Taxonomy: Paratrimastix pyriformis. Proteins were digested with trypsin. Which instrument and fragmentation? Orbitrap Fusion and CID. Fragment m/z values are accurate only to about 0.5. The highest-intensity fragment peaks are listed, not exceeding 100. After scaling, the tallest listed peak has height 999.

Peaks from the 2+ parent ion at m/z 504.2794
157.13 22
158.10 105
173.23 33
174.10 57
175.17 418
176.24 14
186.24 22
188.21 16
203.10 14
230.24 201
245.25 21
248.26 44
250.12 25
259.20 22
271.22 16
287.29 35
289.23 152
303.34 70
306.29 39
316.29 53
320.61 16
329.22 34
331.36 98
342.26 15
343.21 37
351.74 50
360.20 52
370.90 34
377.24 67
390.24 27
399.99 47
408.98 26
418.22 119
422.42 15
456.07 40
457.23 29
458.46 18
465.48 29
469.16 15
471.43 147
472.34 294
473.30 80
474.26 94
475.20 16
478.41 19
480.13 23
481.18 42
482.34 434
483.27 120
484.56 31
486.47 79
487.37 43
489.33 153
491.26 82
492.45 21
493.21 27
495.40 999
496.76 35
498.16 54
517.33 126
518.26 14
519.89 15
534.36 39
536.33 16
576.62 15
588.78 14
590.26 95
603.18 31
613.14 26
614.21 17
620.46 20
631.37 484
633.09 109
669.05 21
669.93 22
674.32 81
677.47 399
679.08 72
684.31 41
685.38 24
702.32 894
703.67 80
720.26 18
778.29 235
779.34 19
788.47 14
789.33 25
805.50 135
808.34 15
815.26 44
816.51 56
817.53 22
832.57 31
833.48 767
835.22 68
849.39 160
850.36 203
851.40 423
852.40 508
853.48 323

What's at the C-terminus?
Residue: arginine (R).

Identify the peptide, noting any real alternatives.
[+229.1629]-TSVNAMR [99%]

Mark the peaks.
157.13 y1-H2O
158.10 y1-NH3
175.17 y1
289.23 y2-NH3
303.34 a1
306.29 y2
331.36 b1
360.20 y3-NH3
377.24 y3
390.24 a2
418.22 b2
474.26 y4-NH3
475.20 y4-NH3+i
489.33 a3
491.26 y4
492.45 y4+i
495.40 precursor-H2O^2
517.33 b3
518.26 b3+i
590.26 y5
631.37 b4
677.47 y6
684.31 b5-H2O
702.32 b5
805.50 a6
816.51 b6-NH3
817.53 b6-NH3+i
833.48 b6

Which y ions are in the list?
y1, y2, y3, y4, y5 and y6.

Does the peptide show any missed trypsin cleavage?
Missed cleavages: none.

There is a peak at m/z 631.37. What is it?
m/z 631.37 is labelled b4, which refers to the first 4 residues (TSVN), charge 1+.

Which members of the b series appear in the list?
b1, b2, b3, b4, b5 and b6.